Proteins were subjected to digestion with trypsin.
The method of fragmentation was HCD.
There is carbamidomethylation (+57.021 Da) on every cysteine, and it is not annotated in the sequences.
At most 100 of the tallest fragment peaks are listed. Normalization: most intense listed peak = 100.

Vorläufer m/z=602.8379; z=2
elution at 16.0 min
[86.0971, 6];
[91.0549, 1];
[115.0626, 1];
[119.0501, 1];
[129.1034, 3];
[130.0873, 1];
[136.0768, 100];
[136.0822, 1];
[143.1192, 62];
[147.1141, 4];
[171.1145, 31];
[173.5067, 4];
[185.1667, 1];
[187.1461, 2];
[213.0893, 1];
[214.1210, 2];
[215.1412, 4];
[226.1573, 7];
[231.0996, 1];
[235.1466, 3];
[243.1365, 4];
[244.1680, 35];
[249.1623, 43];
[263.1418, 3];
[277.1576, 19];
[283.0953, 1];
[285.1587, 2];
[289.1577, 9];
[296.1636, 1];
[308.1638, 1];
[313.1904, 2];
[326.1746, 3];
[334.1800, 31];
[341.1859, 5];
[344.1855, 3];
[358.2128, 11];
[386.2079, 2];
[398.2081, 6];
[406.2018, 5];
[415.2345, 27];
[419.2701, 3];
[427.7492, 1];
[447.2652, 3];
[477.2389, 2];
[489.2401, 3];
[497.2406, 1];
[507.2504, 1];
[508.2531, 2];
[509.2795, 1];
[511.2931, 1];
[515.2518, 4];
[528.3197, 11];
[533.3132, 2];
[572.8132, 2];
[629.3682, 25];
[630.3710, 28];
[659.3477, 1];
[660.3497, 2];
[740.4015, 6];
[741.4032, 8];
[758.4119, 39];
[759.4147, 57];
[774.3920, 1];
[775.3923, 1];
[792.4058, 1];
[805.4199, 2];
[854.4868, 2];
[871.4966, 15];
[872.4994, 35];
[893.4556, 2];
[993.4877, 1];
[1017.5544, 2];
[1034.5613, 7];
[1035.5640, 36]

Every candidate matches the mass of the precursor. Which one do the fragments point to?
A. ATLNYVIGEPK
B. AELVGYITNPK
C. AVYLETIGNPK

Answer: C, AVYLETIGNPK. Matching b and y ions: 2 for A, 3 for B and 12 for C.

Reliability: 99%
Fragment annotation:
| m/z | ion |
|---|---|
| 86.0971 | imm(L/I) |
| 129.1034 | y(1)-18 |
| 130.0873 | y(1)-17 |
| 136.0768 | imm(Y) |
| 143.1192 | a(2) |
| 147.1141 | y(1) |
| 171.1145 | b(2) |
| 187.1461 | TI-28 internal |
| 213.0893 | ET-18 internal |
| 215.1412 | TI internal |
| 226.1573 | y(2)-18 |
| 231.0996 | ET internal |
| 235.1466 | VY-28 internal |
| 243.1365 | LE internal |
| 244.1680 | y(2) |
| 249.1623 | YL-28 internal |
| 263.1418 | VY internal |
| 277.1576 | YL internal |
| 285.1587 | IGN internal |
| 326.1746 | LET-18 internal |
| 334.1800 | b(3) |
| 341.1859 | y(3)-17 |
| 344.1855 | LET internal |
| 358.2128 | y(3) |
| 386.2079 | TIGN internal |
| 398.2081 | y(4)-17 |
| 406.2018 | YLE internal |
| 415.2345 | y(4) |
| 419.2701 | a(4) |
| 447.2652 | b(4) |
| 507.2504 | YLET internal |
| 511.2931 | y(5)-17 |
| 528.3197 | y(5) |
| 629.3682 | y(6) |
| 659.3477 | b(6)-18 |
| 740.4015 | y(7)-18 |
| 758.4119 | y(7) |
| 871.4966 | y(8) |
| 1034.5613 | y(9) |